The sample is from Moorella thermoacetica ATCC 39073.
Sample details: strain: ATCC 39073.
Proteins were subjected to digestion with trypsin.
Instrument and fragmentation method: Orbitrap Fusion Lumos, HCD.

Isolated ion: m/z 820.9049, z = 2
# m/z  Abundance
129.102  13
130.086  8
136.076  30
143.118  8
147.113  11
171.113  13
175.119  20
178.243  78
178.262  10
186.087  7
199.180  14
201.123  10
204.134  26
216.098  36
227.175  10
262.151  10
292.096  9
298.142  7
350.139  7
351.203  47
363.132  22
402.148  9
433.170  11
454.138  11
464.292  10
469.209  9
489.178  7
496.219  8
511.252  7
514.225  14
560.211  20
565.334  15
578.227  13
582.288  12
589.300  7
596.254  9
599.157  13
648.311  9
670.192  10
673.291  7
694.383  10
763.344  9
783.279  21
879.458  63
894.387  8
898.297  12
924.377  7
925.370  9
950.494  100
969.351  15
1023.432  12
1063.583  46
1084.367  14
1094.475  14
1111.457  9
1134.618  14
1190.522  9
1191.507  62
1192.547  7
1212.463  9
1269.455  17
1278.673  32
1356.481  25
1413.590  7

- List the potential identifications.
  #1 SAGM(ox)SGAIAGGAETIFGK: 99%

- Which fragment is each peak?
  * 147.113 = y1
* 204.134 = y2
* 351.203 = y3
* 464.292 = y4
* 565.334 = y5
* 694.383 = y6
* 879.458 = y9
* 950.494 = y10
* 1063.583 = y11
* 1134.618 = y12
* 1278.673 = y14
* 216.098 = b3
* 363.132 = b4
* 578.227 = b7
* 129.102 = y1-H2O
* 130.086 = y1-NH3
* 489.178 = b6-H2O
* 514.225 = b7-CH4SO
* 560.211 = b7-H2O
* 673.291 = b8-H2O
* 186.087 = int AGG
* 292.096 = int GM(ox)S

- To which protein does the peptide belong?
  Protein-export membrane protein SecG (Moth_0271, Q2RLT3), residues 28 to 45; the same sequence is also encoded elsewhere (other genes: 1).

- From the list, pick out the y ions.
  y1, y2, y3, y4, y5, y6, y9, y10, y11, y12 and y14.